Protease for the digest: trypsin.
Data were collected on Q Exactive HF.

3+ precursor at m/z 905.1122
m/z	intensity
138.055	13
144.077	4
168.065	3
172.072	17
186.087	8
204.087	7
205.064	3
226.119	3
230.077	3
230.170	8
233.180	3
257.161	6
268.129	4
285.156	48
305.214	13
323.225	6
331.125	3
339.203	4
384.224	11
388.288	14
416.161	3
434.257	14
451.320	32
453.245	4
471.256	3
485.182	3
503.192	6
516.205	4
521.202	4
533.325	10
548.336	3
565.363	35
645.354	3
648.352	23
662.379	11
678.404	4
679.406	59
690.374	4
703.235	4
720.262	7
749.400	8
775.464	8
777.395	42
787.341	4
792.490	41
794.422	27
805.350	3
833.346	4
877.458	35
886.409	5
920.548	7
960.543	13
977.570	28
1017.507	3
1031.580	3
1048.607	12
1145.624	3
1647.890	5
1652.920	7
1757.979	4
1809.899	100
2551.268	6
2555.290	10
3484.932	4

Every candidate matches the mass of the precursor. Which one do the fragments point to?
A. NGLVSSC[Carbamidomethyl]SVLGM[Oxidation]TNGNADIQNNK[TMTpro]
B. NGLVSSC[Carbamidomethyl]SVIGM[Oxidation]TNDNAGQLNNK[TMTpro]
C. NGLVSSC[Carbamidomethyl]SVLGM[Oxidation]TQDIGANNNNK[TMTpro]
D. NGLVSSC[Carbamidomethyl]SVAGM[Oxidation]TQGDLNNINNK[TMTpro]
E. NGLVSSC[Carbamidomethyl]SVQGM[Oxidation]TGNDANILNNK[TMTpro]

B - NGLVSSC[Carbamidomethyl]SVIGM[Oxidation]TNDNAGQLNNK[TMTpro].

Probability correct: 0.99
Labelled peaks: 1809.899 [y14] | 679.406 [y3] | 285.156 [b3] | 792.490 [y4] | 565.363 [y2] | 451.320 [y1] | 977.570 [y6] | 172.072 [b2] | 960.543 [y6-NH3] | 305.214 [whole tag] | 1048.607 [y7] | 662.379 [y3-NH3] | 384.224 [b4] | 186.087 [internal NA] | 775.464 [y4-NH3] | 920.548 [y5] | 257.161 [a3] | 886.409 [b9-H2O] | 144.077 [a2] | 268.129 [b3-NH3] | 787.341 [b8-H2O] | 453.245 [b5-H2O] | 1031.580 [y7-NH3] | 548.336 [y2-NH3] | 805.350 [b8] | 471.256 [b5] | 205.064 [internal GM[Oxidation]] | 1145.624 [y8-NH3] | 230.077 [internal ND] | 1017.507 [b10] | 331.125 [internal TND]